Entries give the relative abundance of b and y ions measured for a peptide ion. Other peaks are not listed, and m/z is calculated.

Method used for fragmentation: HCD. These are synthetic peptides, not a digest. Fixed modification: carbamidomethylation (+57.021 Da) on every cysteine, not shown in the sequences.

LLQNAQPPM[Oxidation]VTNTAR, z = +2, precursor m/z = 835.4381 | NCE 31
175.119  0.020 y1; 227.175  0.060 b2; 246.156  0.010 y2; 347.204  0.020 y3; 355.234  0.090 b3; 453.229  0.030 y8++; 461.247  0.020 y4; 469.277  0.050 b4
501.755  0.220 y9++; 540.314  0.180 b5; 562.294  0.060 y5; 661.363  0.030 y6; 668.373  0.050 b6; 905.451  0.090 y8; 1002.504  1.000 y9; 1130.562  0.140 y10
1201.599  0.060 y11; 1315.642  0.070 y12

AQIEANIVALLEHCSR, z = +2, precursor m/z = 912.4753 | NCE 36
175.119  0.120 y1; 200.103  1.000 b2; 313.187  0.210 b3; 422.182  0.050 y3; 442.230  0.150 b4; 513.267  0.040 b5; 559.241  0.380 y4; 627.310  0.040 b6
688.283  0.210 y5; 801.367  0.250 y6; 914.451  0.280 y7; 985.488  0.650 y8; 1084.557  0.640 y9; 1197.641  0.180 y10; 1311.684  0.240 y11; 1382.721  0.140 y12
1511.763  0.070 y13; 1624.848  0.030 y14

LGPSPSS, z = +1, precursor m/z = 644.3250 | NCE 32
193.082  0.040 y2; 268.166  0.070 b3; 290.135  1.000 y3; 355.198  0.140 b4; 377.167  0.080 y4; 474.219  0.260 y5; 531.241  0.140 y6

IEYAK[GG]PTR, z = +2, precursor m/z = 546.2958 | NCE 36
175.119  0.090 y1; 243.134  0.330 b2; 276.167  0.010 y2; 308.182  0.040 y4++; 343.701  0.040 y5++; 373.219  0.530 y3; 406.197  0.040 b3; 425.233  0.050 y6++
615.357  0.270 y4; 686.394  0.470 y5; 849.458  1.000 y6; 978.500  0.380 y7

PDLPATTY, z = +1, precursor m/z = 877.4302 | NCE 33
182.081  0.050 y1; 213.087  0.760 b2; 283.129  0.120 y2; 326.171  0.700 b3; 384.177  0.160 y3; 423.224  0.190 b4; 455.214  0.040 y4; 494.261  0.230 b5
552.266  1.000 y5; 595.309  0.110 b6; 665.350  0.120 y6; 696.356  0.060 b7

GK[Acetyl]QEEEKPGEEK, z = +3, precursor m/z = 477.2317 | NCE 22
147.113  0.020 y1; 228.134  0.340 b2; 276.155  0.080 y2; 280.140  0.030 y5++; 344.187  0.020 y6++; 356.193  0.040 b3; 408.709  0.050 y7++; 436.211  0.020 b7++
462.219  0.020 y4; 473.230  0.050 y8++; 485.235  0.030 b4; 537.751  0.170 y9++; 559.272  0.130 y5; 577.770  0.050 b10++; 601.780  1.000 y10++; 614.278  0.020 b5
642.291  0.010 b11++; 743.321  0.040 b6

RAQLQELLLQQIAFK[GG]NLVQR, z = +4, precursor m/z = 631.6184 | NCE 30
175.119  0.120 y1; 178.606  0.010 b3++; 235.148  0.020 b4++; 299.177  0.140 b5++; 303.178  0.190 y2; 356.204  0.280 b3; 363.698  0.260 b6++; 402.246  0.290 y3
420.240  0.180 b7++; 436.259  0.080 y6++; 469.288  0.290 b4; 476.782  0.110 b8++; 509.793  0.160 y7++; 515.330  0.110 y4; 533.324  0.050 b9++; 545.312  0.180 y8++
597.347  0.300 b5; 601.854  0.110 y9++; 629.373  0.350 y5; 661.383  0.080 b11++; 665.883  0.110 y10++; 717.925  0.020 b12++; 726.389  1.000 b6; 729.912  0.190 y11++
753.444  0.020 b13++; 786.454  0.370 y12++; 839.473  0.580 b7; 842.996  0.230 y13++; 871.511  0.200 y6; 899.539  0.080 y14++; 952.557  0.390 b8; 964.060  0.070 y15++
1018.579  0.250 y7; 1065.641  0.080 b9; 1089.616  0.430 y8; 1202.700  0.110 y9; 1330.759  0.070 y10

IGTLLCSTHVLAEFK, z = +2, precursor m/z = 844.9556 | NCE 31
147.113  0.280 y1; 171.113  0.130 b2; 272.160  0.800 b3; 294.181  0.550 y2; 385.245  0.400 b4; 423.224  0.070 y3; 494.261  0.280 y4; 498.329  0.050 b5
596.295  0.160 y10++; 607.345  0.280 y5; 652.837  0.210 y11++; 706.413  0.200 y6; 709.379  0.250 y12++; 759.903  0.270 y13++; 788.414  0.240 y14++; 843.472  0.230 y7
944.520  0.200 y8; 983.498  0.120 b9; 1031.552  0.590 y9; 1082.566  0.300 b10; 1191.583  1.000 y10; 1195.650  0.160 b11; 1266.688  0.070 b12; 1304.667  0.540 y11
1395.730  0.230 b13; 1417.751  0.050 y12

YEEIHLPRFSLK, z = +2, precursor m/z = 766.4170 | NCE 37
147.113  0.110 y1; 260.197  0.030 y2; 293.113  0.740 b2; 347.229  0.030 y3; 422.156  0.520 b3; 494.297  0.050 y4; 499.301  0.130 y8++; 535.240  0.050 b4
555.843  0.050 y9++; 620.364  0.080 y10++; 636.822  0.030 b10++; 650.398  0.040 y5; 672.299  0.160 b5; 684.885  0.040 y11++; 693.364  0.020 b11++; 747.451  1.000 y6
785.383  0.070 b6; 860.535  0.510 y7; 997.594  0.650 y8; 1110.678  0.120 y9; 1239.721  0.110 y10; 1368.763  0.020 y11